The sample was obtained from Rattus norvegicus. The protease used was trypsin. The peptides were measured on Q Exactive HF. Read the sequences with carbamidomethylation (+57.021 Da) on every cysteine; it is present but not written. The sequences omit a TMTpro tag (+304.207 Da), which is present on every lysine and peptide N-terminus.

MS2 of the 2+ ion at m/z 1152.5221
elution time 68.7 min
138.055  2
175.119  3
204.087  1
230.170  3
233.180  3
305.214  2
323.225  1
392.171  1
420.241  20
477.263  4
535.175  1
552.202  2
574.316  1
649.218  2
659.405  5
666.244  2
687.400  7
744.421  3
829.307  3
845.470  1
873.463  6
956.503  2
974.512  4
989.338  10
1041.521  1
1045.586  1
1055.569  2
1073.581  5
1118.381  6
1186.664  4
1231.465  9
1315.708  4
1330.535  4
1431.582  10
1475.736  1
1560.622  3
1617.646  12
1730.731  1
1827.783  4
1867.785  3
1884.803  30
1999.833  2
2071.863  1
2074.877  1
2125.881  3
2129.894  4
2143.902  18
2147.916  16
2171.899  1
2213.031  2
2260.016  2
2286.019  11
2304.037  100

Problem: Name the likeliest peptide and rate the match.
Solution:
* DGPLGETVLECYNCGCR (confidence 0.99)

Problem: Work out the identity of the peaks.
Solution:
- 175.12: y1
- 305.21: cleaved tag
- 392.17: y3
- 420.24: b1
- 477.26: b2
- 535.18: y4-NH3
- 552.20: y4
- 574.32: b3
- 649.22: y5-NH3
- 659.41: a4
- 666.24: y5
- 687.40: b4
- 744.42: b5
- 829.31: y6
- 845.47: a6
- 873.46: b6
- 956.50: b7-H2O
- 974.51: b7
- 989.34: y7
- 1045.59: a8
- 1055.57: b8-H2O
- 1073.58: b8
- 1118.38: y8
- 1186.66: b9
- 1231.47: y9
- 1315.71: b10
- 1330.54: y10
- 1431.58: y11
- 1475.74: b11
- 1560.62: y12
- 1617.65: y13
- 1730.73: y14
- 1827.78: y15
- 1867.79: y16-NH3
- 1884.80: y16
- 2304.04: prec

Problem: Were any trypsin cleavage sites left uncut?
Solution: Zero.

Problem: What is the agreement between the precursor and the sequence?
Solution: Calculation gives m/z 1152.5225, hence an error of -0.4 ppm.

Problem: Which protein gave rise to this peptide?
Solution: Regulator of nonsense transcripts 1 (Upf1, A0A0U1RS25), residues 168 to 184.